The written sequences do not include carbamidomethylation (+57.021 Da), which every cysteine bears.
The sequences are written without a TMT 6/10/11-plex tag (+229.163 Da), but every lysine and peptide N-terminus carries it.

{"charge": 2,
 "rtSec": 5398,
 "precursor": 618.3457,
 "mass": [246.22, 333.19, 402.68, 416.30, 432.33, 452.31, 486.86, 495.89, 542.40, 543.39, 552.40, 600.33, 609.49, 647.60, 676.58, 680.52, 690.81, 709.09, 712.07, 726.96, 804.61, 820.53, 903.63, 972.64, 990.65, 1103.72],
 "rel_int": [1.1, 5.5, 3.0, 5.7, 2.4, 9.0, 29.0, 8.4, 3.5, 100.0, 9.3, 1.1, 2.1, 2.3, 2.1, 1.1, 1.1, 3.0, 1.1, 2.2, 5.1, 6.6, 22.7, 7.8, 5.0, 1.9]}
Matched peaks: no ion series assigned
Candidate sequences: none found
Measured neutral mass: 1234.677 Da

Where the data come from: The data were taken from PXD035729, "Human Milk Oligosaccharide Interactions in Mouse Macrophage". The sample was obtained from Mus musculus. The sample: strain: RAW 264.7; material: macrophage cells; extract: streptavidin enrichment of probe-crosslinked proteins. The sample was digested using trypsin. Fragmentation used: CID. Fragment tolerance: 0.5 m/z.